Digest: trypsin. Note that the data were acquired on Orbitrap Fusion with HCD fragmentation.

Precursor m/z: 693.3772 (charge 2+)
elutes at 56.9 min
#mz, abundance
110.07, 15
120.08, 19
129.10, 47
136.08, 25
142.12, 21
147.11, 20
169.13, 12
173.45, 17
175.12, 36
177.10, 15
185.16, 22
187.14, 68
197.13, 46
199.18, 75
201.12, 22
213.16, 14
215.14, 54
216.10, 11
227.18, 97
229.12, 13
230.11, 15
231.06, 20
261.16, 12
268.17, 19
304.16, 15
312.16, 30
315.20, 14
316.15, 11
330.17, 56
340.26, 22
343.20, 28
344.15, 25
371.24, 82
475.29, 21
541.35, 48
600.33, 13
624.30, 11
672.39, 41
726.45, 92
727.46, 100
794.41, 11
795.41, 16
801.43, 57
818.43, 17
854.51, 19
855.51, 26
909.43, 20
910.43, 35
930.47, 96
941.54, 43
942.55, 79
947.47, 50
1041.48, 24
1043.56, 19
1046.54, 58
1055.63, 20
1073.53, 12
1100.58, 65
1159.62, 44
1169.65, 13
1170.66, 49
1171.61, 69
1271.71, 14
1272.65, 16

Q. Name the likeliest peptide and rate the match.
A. ITAGLEEMGIPVR (high, 99%)

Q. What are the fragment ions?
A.
- 175.12: y1
- 371.24: y3
- 541.35: y5
- 672.39: y6
- 801.43: y7
- 930.47: y8
- 1043.56: y9
- 1100.58: y10
- 1171.61: y11
- 215.14: b2
- 343.20: b4
- 197.13: b2-H2O
- 268.17: b3-H2O
- 187.14: a2
- 315.20: a4
- 230.11: TAG internal

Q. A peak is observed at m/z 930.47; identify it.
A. Ion y8 is the peak at m/z 930.47: the last 8 residues (EEMGIPVR), charge 1+.

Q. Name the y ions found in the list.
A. y1, y3, y5, y6, y7, y8, y9, y10 and y11.